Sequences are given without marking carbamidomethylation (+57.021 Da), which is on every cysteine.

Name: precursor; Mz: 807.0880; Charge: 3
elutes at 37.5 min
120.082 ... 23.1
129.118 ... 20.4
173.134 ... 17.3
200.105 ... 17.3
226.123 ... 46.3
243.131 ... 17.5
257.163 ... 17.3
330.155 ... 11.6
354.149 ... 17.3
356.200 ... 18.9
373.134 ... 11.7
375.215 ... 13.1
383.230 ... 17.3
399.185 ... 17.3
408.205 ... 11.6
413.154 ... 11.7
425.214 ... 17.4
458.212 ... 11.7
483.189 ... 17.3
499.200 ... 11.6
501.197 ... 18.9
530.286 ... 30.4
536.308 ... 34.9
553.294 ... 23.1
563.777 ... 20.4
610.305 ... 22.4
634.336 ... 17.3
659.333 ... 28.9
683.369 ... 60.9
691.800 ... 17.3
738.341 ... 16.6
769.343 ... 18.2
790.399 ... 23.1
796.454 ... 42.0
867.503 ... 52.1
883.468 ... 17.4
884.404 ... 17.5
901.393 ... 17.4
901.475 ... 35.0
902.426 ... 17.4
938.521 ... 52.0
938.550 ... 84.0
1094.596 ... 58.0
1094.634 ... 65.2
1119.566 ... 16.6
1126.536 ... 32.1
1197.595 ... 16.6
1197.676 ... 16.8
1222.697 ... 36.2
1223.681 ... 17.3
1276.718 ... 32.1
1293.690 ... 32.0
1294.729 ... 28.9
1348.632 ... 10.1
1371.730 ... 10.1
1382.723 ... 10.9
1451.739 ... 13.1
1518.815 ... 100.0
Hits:
1. ISSLEENQPQAQGVAALFFLEK (99%)
Molecular formula: C109H171N27O35
Matched intensity: 47%
Source protein: Uncharacterized protein (T265_15648, A0A074ZVD0)
Protein's organism: Opisthorchis viverrini
Residues the ladder does not order: I1-E5, N7-Q8, P9-Q10, G13-V14, F19-K22
Matched peaks:
- imm F, 120.082
- int(QA), 200.105
- int(EEN), 373.134
- b4-H2O, 383.230
- int(QPQA), 425.214
- int(EENQ), 501.197
- b5, 530.286
- y4, 536.308
- b6, 659.333
- y5, 683.369
- y6, 796.454
- y7, 867.503
- b8-NH3, 884.404
- y8, 938.521
- y10, 1094.634
- b10, 1126.536
- b11, 1197.595
- y11, 1222.697
- y12-NH3, 1276.718
- y14, 1518.815

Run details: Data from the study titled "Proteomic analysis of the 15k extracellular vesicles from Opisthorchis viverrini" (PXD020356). Sample source (organism): Opisthorchis viverrini. The study characterises the proteome of the larger extracellular vesicles (microvesicles pelleting at 15,000 g) released by the liver fluke Opisthorchis viverrini. Vesicles were split into surface-exposed peptides, luminal cargo and membrane-associated proteins, and each fraction was analysed by LC-MS/MS. 15k EVs trypsin-shaved for surface peptides; sonicated to release cargo; pellet solubilised in Triton X-100/SDS for membrane proteins; SDS-PAGE in-gel digestion; Zip-Tip desalting; nanoLC C18 3-40% acetonitrile gradient; TripleTOF 6600 positive-mode IDA. Sample conditions: material: extracellular vesicles pelleting at 15,000 g (microvesicles); extract: EV cargo (luminal) proteins. Digestion was done with trypsin. The instrument was TripleTOF 6600.